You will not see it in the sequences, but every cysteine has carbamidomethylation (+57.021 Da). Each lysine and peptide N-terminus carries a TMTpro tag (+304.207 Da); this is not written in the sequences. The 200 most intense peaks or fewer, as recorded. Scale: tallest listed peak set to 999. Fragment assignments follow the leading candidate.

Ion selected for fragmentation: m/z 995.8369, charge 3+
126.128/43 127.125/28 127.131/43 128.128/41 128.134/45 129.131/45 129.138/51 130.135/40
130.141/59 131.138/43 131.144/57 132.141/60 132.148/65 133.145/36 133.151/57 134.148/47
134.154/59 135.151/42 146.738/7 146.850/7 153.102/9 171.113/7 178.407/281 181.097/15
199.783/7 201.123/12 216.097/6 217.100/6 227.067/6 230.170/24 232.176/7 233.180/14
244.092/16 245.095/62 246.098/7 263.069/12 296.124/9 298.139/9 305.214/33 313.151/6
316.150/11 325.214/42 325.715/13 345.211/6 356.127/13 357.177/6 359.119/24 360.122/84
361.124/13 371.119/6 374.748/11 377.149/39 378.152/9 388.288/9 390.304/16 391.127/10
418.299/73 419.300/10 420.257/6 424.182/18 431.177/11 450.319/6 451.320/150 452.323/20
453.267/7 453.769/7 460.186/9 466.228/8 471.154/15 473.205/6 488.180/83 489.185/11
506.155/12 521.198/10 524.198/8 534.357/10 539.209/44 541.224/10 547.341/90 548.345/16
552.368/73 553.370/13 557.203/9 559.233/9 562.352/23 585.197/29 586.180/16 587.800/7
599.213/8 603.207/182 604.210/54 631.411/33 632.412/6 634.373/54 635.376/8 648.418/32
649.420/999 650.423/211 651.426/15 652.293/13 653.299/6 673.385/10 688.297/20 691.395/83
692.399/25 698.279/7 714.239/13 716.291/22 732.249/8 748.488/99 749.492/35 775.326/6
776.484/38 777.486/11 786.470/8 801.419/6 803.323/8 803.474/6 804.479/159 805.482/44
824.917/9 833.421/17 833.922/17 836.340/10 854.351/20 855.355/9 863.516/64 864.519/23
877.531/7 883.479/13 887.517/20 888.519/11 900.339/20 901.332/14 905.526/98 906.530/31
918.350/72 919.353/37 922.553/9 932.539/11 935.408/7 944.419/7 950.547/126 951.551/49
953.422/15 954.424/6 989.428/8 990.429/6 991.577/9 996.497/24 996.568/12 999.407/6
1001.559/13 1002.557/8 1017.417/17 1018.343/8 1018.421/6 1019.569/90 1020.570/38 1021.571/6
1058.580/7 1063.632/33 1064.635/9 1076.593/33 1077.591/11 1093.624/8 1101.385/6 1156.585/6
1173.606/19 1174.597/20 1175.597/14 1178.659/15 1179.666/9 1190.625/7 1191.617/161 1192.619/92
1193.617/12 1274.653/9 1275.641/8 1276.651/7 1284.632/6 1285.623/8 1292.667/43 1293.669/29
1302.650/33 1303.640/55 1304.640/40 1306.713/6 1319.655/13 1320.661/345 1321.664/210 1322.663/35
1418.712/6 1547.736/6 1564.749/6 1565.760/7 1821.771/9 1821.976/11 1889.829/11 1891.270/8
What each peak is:
m/z 451.320: y1 +K
m/z 552.368: y2 +T
m/z 649.420: y3 +P
m/z 325.214: y3²⁺
m/z 748.488: y4 +V
m/z 374.748: y4²⁺
m/z 863.516: y5 +D
m/z 950.547: y6 +S
m/z 1063.632: y7 +L
m/z 1178.659: y8 +D
m/z 1306.713: y9 +Q
m/z 833.421: y12²⁺ +PM[Oxidation]D
m/z 418.299: b1 +L
m/z 547.341: b2 +E
m/z 634.373: b3 +S
m/z 691.395: b4 +G
m/z 804.479: b5 +L
m/z 905.526: b6 +T
m/z 1019.569: b7 +N
m/z 1076.593: b8 +G
m/z 1191.617: b9 +D
m/z 1320.661: b10 +E
m/z 1564.749: b12 +PM[Oxidation]
m/z 534.357: y2-H2O
m/z 631.411: y3-H2O
m/z 932.539: y6-H2O
m/z 801.419: y12-CH4SO²⁺
m/z 673.385: b4-H2O
m/z 786.470: b5-H2O
m/z 887.517: b6-H2O
m/z 1001.559: b7-H2O
m/z 1058.580: b8-H2O
m/z 1173.606: b9-H2O
m/z 1174.597: b9-NH3
m/z 1302.650: b10-H2O
m/z 1303.640: b10-NH3
m/z 390.304: a1
m/z 776.484: a5
m/z 877.531: a6
m/z 991.577: a7
m/z 1292.667: a10
m/z 171.113: int(GL)
m/z 201.123: int(LS)
m/z 216.097: int(TN)
m/z 217.100: int(PM[Oxidation]-CO)
m/z 244.092: int(DQ)
m/z 245.095: int(PM[Oxidation])
m/z 263.069: int(M[Oxidation]D)
m/z 298.139: int(DLS-H2O)
m/z 316.150: int(DLS)
m/z 357.177: int(QDL)
m/z 359.119: int(DQD)
m/z 360.122: int(PM[Oxidation]D)
m/z 391.127: int(M[Oxidation]DQ)
m/z 431.177: int(DLSD)
m/z 488.180: int(PM[Oxidation]DQ)
m/z 506.155: int(M[Oxidation]DQD)
m/z 603.207: int(PM[Oxidation]DQD)
m/z 716.291: int(PM[Oxidation]DQDL)
m/z 305.214: intact tag
m/z 126.128: reporter ion
m/z 127.125: reporter ion
m/z 127.131: reporter ion
m/z 128.128: reporter ion
m/z 128.134: reporter ion
m/z 129.131: reporter ion
m/z 129.138: reporter ion
m/z 130.135: reporter ion
m/z 130.141: reporter ion
m/z 131.138: reporter ion
m/z 131.144: reporter ion
m/z 132.141: reporter ion
m/z 132.148: reporter ion
m/z 133.145: reporter ion
m/z 133.151: reporter ion
m/z 134.148: reporter ion
m/z 134.154: reporter ion
m/z 135.151: reporter ion
m/z 246.098: int(PM[Oxidation]) 13C
m/z 325.715: y3²⁺ 13C
m/z 361.124: int(PM[Oxidation]D) 13C
m/z 419.300: b1 13C
m/z 452.323: y1 13C
m/z 489.185: int(PM[Oxidation]DQ) 13C
m/z 548.345: b2 13C
m/z 553.370: y2 13C
m/z 604.210: int(PM[Oxidation]DQD) 13C
m/z 632.412: y3-H2O 13C
m/z 635.376: b3 13C
m/z 650.423: y3 13C
m/z 651.426: y3 13C2
m/z 692.399: b4 13C
m/z 749.492: y4 13C
m/z 777.486: a5 13C
m/z 805.482: b5 13C
m/z 833.922: y12²⁺ 13C
m/z 864.519: y5 13C
m/z 888.519: b6-H2O 13C
m/z 906.530: b6 13C
m/z 951.551: y6 13C
m/z 1002.557: b7-H2O 13C
m/z 1020.570: b7 13C
m/z 1021.571: b7 13C2
m/z 1064.635: y7 13C
m/z 1077.591: b8 13C
m/z 1175.597: b9-NH3 13C
m/z 1179.666: y8 13C
m/z 1192.619: b9 13C
m/z 1193.617: b9 13C2
m/z 1293.669: a10 13C
m/z 1304.640: b10-NH3 13C
m/z 1321.664: b10 13C
m/z 1322.663: b10 13C2
m/z 1565.760: b12 13C
Best match: LESGLTNGDEPM[Oxidation]DQDLSDVPTK
Certainty: confident
Elemental formula: C113[13C]14H207N27[15N]4O48S; Calculated monoisotopic mass: 2984.4782 Da; Error: +3.6 ppm; Matched intensity: 82%; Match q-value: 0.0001; Source protein: Cleavage and polyadenylation specificity factor subunit 2 (CPSF2, Q9P2I0); Position in protein: 500-521

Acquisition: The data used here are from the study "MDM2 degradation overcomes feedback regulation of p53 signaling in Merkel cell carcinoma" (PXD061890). Source species: Homo sapiens. Peptides were produced with trypsin as the protease. The fragmentation method was HCD, and the measurements were made on Orbitrap Fusion Lumos.